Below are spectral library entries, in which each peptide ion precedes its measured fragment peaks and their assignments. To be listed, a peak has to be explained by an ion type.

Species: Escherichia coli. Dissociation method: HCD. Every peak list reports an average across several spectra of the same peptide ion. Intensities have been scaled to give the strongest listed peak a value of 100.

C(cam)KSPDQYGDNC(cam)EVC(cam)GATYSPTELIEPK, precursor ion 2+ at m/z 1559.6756
101.071	9% [imm Q]
101.107	4% [imm K]
102.055	3% [imm E]
129.102	59% [y1-H2O]
130.086	17% [y1-NH3]
133.043	8% [a1]
136.075	16% [imm Y]
147.112	32% [y1]
212.102	3% [int GAT-H2O]
226.154	20% [y2-H2O]
230.113	7% [int GAT]
244.165	100% [y2]
271.121	14% [b2-H2O]
272.105	14% [b2-NH3]
282.107	5% [int SPD-H2O]
289.095	9% [int C(cam)GA]
289.132	24% [b2]
300.118	6% [int SPD]
310.138	25% [int PTE-H2O]
326.169	3% [int TEL-H2O]
328.149	34% [int PTE]
341.145	25% [int PDQ]
344.180	6% [int TEL]
355.196	75% [y3-H2O]
358.153	3% [b3-H2O]
373.207	8% [y3]
376.164	28% [b3]
415.181	12% [int SPTE]
428.178	10% [int SPDQ]
441.233	32% [int PTEL]
486.290	11% [y4]
504.207	4% [int PDQY]
554.316	8% [int PTELI]
588.244	6% [b5]
599.374	12% [y5]
676.255	10% [int PDQYGD]
716.300	3% [b6]
728.412	3% [y6]
879.362	5% [b7]
926.516	15% [y8]
1013.548	10% [y9]
1051.408	5% [b9]
How sure: very high, 99%

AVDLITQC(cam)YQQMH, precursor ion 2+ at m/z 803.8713
133.043	2% [imm C(cam)]
136.076	5% [imm Y]
143.118	25% [a2]
156.077	20% [y1]
171.113	23% [b2]
197.129	2% [int IT-H2O]
199.180	5% [int LI-CO]
201.123	15% [int DL-CO]
215.104	3% [int VD]
215.139	4% [int IT]
227.176	3% [int LI]
229.118	12% [int DL]
230.114	5% [int TQ]
257.124	3% [int QQ]
286.140	100% [b3]
287.117	6% [y2]
287.147	7% [b3 isotope]
292.130	3% [int YQ]
328.186	3% [int VDL]
342.203	9% [int DLI]
371.229	23% [a4]
390.143	5% [int TQC(cam)]
397.166	7% [y3-H2O]
398.150	8% [y3-NH3]
399.224	29% [b4]
415.177	7% [y3]
420.190	4% [int YQQ]
484.316	3% [a5]
512.310	3% [b5]
525.226	6% [y4-H2O]
526.211	8% [y4-NH3]
543.236	5% [y4]
706.302	8% [y5]
866.329	13% [y6]
977.364	8% [y7-NH3]
1095.435	27% [y8]
1208.527	9% [y9]
How sure: very high, 99%

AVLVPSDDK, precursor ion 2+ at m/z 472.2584
70.066	9% [imm P]
72.081	31% [imm V]
84.081	5% [imm K-NH3]
86.097	61% [imm L/I]
129.102	11% [y1-H2O]
130.086	3% [y1-NH3]
143.118	75% [a2]
147.113	6% [y1]
169.133	1% [int VP-CO]
171.113	54% [b2]
185.092	2% [int PS]
197.129	1% [int VP]
262.139	12% [y2]
281.129	12% [y5++]
284.197	39% [b3]
300.119	5% [int PSD]
355.270	3% [a4]
377.165	5% [y3]
383.265	1% [b4]
415.146	11% [int PSDD]
446.188	1% [y4-H2O]
464.198	5% [y4]
543.239	8% [y5-H2O]
561.251	100% [y5]
642.308	1% [y6-H2O]
660.319	18% [y6]
773.403	22% [y7]
How sure: very high, 99%

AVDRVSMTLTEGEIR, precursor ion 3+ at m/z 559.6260
143.118	33% [a2]
158.092	17% [y1-NH3]
171.112	16% [b2]
175.119	100% [y1]
271.176	16% [y2-NH3]
288.203	61% [y2]
474.266	79% [y4]
603.310	52% [y5]
628.340	18% [b6]
704.355	80% [y6]
759.381	24% [b7]
803.417	15% [y14++]
817.438	20% [y7]
842.417	35% [b8-H2O]
860.425	37% [b8]
973.508	18% [b9]
How sure: very high, 99%

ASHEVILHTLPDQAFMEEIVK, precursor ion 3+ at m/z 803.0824
101.072	13% [imm Q]
102.055	7% [imm E]
110.072	92% [imm H]
120.081	25% [imm F]
129.103	23% [y1-H2O]
130.087	16% [y1-NH3]
147.113	33% [y1]
187.145	19% [int TL-CO]
197.129	10% [int TL-H2O]
201.124	16% [int EV-CO]
213.087	15% [int PD]
215.140	15% [int TL]
221.104	7% [int HT-H2O]
225.099	8% [int SH]
229.119	9% [int EV]
239.114	10% [int HT]
246.182	24% [y2]
259.093	7% [int EE]
261.091	7% [int ME]
267.109	12% [int HE]
278.126	16% [b3-H2O]
296.136	26% [b3]
341.146	26% [int PDQ]
359.266	11% [y3]
390.134	11% [int MEE]
412.183	17% [int PDQA]
425.178	31% [b4]
444.241	54% [b8++]
485.760	94% [b9-H2O++]
488.310	11% [y4]
494.765	60% [b9++]
524.247	31% [b5]
542.301	10% [b10-H2O++]
551.307	6% [b10++]
559.252	11% [int PDQAF]
617.352	12% [y5]
637.331	34% [b6]
653.822	21% [y11++]
690.292	7% [int PDQAFM]
721.380	8% [b13++]
748.391	24% [y6]
750.416	40% [b7]
756.895	23% [b14++]
830.430	12% [b15++]
887.471	8% [b8]
895.462	26% [y7]
966.497	22% [y8]
970.512	11% [b9-H2O]
988.519	10% [b9]
1077.532	10% [y9-NH3]
1083.596	15% [b10-H2O]
1094.557	17% [y9]
1101.608	14% [b10]
1209.584	15% [y10]
1306.637	100% [y11]
1419.720	11% [y12]
1520.769	7% [y13]
How sure: very high, 99%

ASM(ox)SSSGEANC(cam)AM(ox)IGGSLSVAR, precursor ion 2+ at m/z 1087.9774
175.119	36% [y1]
246.157	25% [y2]
288.101	6% [b3-H2O]
306.113	7% [b3]
345.224	13% [y3]
375.133	8% [b4-H2O]
393.141	7% [b4]
432.258	29% [y4]
632.370	10% [y6]
689.393	16% [y7]
735.263	6% [b8-H2O]
746.417	100% [y8]
753.273	7% [b8]
859.504	37% [y9]
942.533	13% [y10-CH4SO]
1006.526	15% [y10]
1013.566	15% [y11-CH4SO]
1077.571	14% [y11]
1173.596	16% [y12-CH4SO]
1237.599	13% [y12]
1287.650	21% [y13-CH4SO]
1351.642	19% [y13]
1358.694	18% [y14-CH4SO]
1359.681	8% [y14-CH4SO isotope]
1422.675	14% [y14]
1544.730	10% [y16-CH4SO]
1695.782	5% [y17]
How sure: very high, 99%